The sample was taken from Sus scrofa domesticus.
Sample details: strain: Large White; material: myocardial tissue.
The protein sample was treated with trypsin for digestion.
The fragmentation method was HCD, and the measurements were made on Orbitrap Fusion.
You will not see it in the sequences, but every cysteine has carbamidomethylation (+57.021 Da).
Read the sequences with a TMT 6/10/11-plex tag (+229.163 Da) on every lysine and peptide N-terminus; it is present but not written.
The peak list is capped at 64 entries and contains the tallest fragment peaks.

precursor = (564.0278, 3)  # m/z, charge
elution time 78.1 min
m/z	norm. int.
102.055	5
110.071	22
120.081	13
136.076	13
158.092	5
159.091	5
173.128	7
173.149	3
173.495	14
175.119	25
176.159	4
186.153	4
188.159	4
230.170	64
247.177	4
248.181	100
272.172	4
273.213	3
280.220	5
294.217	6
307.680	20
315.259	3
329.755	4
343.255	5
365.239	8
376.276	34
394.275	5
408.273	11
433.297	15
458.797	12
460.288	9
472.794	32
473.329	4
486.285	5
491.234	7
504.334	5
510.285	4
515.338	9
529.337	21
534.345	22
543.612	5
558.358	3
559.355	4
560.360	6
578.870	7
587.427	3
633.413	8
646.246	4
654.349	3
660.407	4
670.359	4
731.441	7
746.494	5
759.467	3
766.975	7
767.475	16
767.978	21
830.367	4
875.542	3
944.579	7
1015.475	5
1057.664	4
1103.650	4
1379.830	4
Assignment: KVEELVTGK
Confidence: near certain
PTMs: only the fixed ones; Chemical formula: C68[13C]12H139N14[15N]3O21; Precursor error: -1.7 ppm; Matched intensity: 38%; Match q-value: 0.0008; Observed mass: 1689.062 Da
Peak identities: 230.170 = intact tag, 376.276 = y1, 472.794 = b4 2+, 534.345 = y3, 529.337 = b5 2+, 433.297 = y2, 408.273 = b3 2+, 633.413 = y4, 365.239 = y5-NH3 2+, 578.870 = b6 2+, 944.579 = b4, 294.217 = b1 2+, 746.494 = y5, 102.055 = E immonium, 1057.664 = b5, 1103.650 = y8, 875.542 = y6, 587.427 = b1, 558.358 = p-NH3 3+